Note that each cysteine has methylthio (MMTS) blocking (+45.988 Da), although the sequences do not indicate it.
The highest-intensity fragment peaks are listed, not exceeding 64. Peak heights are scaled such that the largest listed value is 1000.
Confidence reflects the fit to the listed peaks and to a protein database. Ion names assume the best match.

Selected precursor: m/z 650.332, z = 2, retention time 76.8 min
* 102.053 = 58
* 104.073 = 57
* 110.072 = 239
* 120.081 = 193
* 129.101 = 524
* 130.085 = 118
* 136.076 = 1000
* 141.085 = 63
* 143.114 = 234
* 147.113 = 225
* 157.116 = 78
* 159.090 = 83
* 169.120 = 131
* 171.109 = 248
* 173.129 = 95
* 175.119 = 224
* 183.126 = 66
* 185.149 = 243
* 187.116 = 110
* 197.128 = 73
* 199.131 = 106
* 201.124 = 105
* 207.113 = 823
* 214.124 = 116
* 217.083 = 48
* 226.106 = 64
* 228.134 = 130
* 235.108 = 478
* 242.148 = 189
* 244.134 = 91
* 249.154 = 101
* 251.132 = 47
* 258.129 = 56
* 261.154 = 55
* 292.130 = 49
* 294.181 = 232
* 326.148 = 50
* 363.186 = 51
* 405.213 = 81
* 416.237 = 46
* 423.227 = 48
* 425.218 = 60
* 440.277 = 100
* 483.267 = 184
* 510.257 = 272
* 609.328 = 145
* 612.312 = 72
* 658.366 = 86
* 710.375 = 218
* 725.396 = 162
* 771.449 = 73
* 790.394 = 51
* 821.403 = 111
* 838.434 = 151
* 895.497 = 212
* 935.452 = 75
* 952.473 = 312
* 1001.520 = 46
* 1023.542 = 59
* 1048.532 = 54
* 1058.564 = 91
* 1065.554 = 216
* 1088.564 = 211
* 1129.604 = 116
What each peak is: 147.113 is y1+ +K | 294.181 is y2+ +F | 423.227 is y3+ +E | 510.257 is y4+ +S | 609.328 is y5+ +V | 710.375 is y6+ +T | 838.434 is y7+ +Q | 952.473 is y8+ +N | 1065.554 is y9+ +L | 235.108 is b2+ +AY | 129.101 is y1-H2O+ | 130.085 is y1-NH3+ | 405.213 is y3-H2O+ | 821.403 is y7-NH3+ | 935.452 is y8-NH3+ | 1048.532 is y9-NH3+ | 207.113 is a2+ | 173.129 is internal TV-CO | 201.124 is internal TV | 217.083 is internal SE | 228.134 is internal LN | 120.081 is F immonium | 136.076 is Y immonium
First choice: AYLNQTVSEFK (very strong)
PTMs: none
Elemental formula: C59H90N14O19
Calculated mass: 1298.6507 Da
Bond coverage: 9 of 10
Protein's organism: Gallus gallus
Precursor neutral mass: 1298.649 Da

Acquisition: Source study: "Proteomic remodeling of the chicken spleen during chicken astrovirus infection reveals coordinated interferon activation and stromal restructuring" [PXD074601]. The sample material stems from Gallus gallus. Recorded for this sample: strain: specific-pathogen-free White Leghorn; material: spleen; time: 4 days post-infection. Cleavage enzyme: trypsin. Acquisition instrument: Q Exactive.